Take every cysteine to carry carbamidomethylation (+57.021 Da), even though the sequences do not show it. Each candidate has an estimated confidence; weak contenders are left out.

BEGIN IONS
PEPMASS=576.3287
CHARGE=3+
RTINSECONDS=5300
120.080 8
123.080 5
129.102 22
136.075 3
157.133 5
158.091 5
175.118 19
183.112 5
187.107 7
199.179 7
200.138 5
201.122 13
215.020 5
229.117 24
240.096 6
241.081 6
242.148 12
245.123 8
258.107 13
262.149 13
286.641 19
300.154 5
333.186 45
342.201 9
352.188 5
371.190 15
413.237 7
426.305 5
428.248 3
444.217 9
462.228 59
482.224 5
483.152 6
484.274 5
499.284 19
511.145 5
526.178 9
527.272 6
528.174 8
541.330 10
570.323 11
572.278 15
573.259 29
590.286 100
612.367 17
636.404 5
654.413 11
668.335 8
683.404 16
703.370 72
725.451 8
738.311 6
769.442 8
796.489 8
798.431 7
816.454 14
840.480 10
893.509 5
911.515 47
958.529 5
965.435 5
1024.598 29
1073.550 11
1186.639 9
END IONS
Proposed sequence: IDLAKLDAALLQEASR [0.99]
Formula: C75H131N21O25; Share of listed intensity explained: 78%; Bond coverage: 14 of 15; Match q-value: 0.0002; Protein match: Dolichyl-diphosphooligosaccharide--protein glycosyltransferase subunit SWP1 (SWP1, Q02795); Position in protein: 113-128
Assigned peaks:
175.118  y1
262.149  y2
333.186  y3
462.228  y4
590.286  y5
703.370  y6
352.188  y6++
816.454  y7
958.529  y9
1073.550  y10
1186.639  y11
229.117  b2
342.201  b3
413.237  b4
541.330  b5
654.413  b6
769.442  b7
840.480  b8
911.515  b9
1024.598  b10
158.091  y1-NH3
245.123  y2-NH3
444.217  y4-H2O
572.278  y5-H2O
573.259  y5-NH3
286.641  y5-H2O++
798.431  y15-H2O++
636.404  b6-H2O
893.509  b9-H2O
201.122  a2
570.323  precursor-H2O+++
200.138  internal AK
240.096  internal QE-H2O
242.148  internal LQ
258.107  internal QE
300.154  internal DLA
371.190  internal LQE
426.305  internal LAKL
428.248  internal DLAK
484.274  internal LLQE

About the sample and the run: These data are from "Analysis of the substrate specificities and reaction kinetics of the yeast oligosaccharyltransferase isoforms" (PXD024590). Organism(s): Saccharomyces cerevisiae. The proteins underwent trypsin digestion. Setup: Q Exactive, HCD.